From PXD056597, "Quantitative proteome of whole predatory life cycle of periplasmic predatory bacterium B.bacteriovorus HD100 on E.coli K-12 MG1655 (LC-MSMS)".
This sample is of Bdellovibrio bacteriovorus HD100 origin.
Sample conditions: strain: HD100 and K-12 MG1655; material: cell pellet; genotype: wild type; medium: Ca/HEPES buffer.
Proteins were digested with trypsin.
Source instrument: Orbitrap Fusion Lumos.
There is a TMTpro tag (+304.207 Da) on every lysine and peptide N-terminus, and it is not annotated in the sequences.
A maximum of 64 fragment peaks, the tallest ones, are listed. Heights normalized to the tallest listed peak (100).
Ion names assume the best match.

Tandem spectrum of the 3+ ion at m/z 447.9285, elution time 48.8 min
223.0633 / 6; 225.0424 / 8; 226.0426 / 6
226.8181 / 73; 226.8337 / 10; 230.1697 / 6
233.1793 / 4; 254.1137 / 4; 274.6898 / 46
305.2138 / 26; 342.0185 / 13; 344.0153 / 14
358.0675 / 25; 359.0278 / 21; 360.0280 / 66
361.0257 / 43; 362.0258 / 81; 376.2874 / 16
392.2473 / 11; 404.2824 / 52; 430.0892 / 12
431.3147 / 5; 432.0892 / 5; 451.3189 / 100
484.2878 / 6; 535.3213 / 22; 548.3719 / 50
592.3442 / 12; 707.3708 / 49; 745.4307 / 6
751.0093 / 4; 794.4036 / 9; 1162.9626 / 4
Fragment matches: y1 = 451.3189, y2 = 548.3719, y2^2 = 274.6898, b1 = 404.2824, b2 = 535.3213, b3 = 592.3442, b4 = 707.3708, b5 = 794.4036, a1 = 376.2874, intact tag = 305.2138
Peptide candidates:
1. VMGDSPK (99%)
Modifications: only the fixed ones; Elemental formula: C46[13C]14H102N10[15N]4O17S; Cleavages seen: 6 of 6; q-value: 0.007; Protein: Putative regulatory protein (Bd2879, Q6MJA2); Location: 166-172; Taxon: Bdellovibrio bacteriovorus; Measured neutral mass: 1340.764 Da; Residues the ladder does not order: none